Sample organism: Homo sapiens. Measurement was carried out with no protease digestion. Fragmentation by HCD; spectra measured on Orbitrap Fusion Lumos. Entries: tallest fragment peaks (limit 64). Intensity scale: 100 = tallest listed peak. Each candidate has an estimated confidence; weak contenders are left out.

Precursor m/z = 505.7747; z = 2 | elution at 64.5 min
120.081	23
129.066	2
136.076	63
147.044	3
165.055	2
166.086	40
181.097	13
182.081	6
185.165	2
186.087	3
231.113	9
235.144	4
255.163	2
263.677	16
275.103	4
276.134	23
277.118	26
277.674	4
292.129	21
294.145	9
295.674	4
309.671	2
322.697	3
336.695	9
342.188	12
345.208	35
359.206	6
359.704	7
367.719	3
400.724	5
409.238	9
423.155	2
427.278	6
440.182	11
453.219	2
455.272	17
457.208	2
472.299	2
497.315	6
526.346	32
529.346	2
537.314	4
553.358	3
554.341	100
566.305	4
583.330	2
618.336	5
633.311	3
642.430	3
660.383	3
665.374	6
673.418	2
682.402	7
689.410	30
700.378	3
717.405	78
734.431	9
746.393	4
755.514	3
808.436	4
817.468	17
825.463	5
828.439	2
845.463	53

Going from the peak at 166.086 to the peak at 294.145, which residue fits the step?
Taking the difference yields 128.059, in agreement with glutamine (Q), residue mass 128.059.

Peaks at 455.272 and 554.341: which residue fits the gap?
Here the gap is 99.069, a match for valine (V) with its residue mass of 99.068.

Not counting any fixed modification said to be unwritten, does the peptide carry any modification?
No.

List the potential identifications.
GQRLVYQF (99%)

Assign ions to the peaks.
m/z 166.086: y1 +F
m/z 294.145: y2 +Q
m/z 457.208: y3 +Y
m/z 825.463: y6 +RLV
m/z 186.087: b2 +GQ
m/z 342.188: b3 +R
m/z 455.272: b4 +L
m/z 554.341: b5 +V
m/z 277.674: b5^2
m/z 717.405: b6 +Y
m/z 359.206: b6^2
m/z 845.463: b7 +Q
m/z 276.134: y2-H2O
m/z 277.118: y2-NH3
m/z 440.182: y3-NH3
m/z 808.436: y6-NH3
m/z 537.314: b5-NH3
m/z 700.378: b6-NH3
m/z 828.439: b7-NH3
m/z 427.278: a4
m/z 526.346: a5
m/z 689.410: a6
m/z 817.468: a7
m/z 292.129: int YQ
m/z 120.081: imm. F
m/z 136.076: imm. Y